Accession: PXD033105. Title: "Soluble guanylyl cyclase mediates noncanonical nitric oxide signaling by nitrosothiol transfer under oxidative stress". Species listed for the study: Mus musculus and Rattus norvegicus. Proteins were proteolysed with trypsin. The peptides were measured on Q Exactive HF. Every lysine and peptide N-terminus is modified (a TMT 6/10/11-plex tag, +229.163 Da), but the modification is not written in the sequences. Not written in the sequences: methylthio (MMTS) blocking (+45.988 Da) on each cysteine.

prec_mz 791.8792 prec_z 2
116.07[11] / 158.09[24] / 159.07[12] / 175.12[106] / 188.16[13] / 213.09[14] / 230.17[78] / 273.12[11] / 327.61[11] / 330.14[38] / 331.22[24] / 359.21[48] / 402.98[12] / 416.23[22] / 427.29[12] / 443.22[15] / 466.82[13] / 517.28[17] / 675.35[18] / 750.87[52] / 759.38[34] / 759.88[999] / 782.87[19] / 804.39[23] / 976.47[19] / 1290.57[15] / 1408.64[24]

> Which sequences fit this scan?
EGTGTETAM(ox)IGDR
Match probability: 0.99
Other possibilities: nothing close

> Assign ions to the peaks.
175.12 [y1], 359.21 [b1], 416.23 [b2], 517.28 [b3], 675.35 [b5], 804.39 [b6], 976.47 [b8], 1408.64 [b12], 158.09 [y1-NH3], 273.12 [y2-NH3], 330.14 [y3-NH3], 443.22 [y4-NH3], 331.22 [a1], 759.88 [precursor-CH4SO(2+)], 782.87 [precursor-H2O(2+)], 230.17 [tag ion]

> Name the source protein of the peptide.
Peptidyl-prolyl cis-trans isomerase FKBP4 (Fkbp4, Q9QVC8, Rattus norvegicus), residues 40 to 52.

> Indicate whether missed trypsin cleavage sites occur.
Count: 0.

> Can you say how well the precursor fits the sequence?
Referenced to the computed m/z of 791.8826, the error is -4.4 ppm.

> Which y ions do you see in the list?
y1.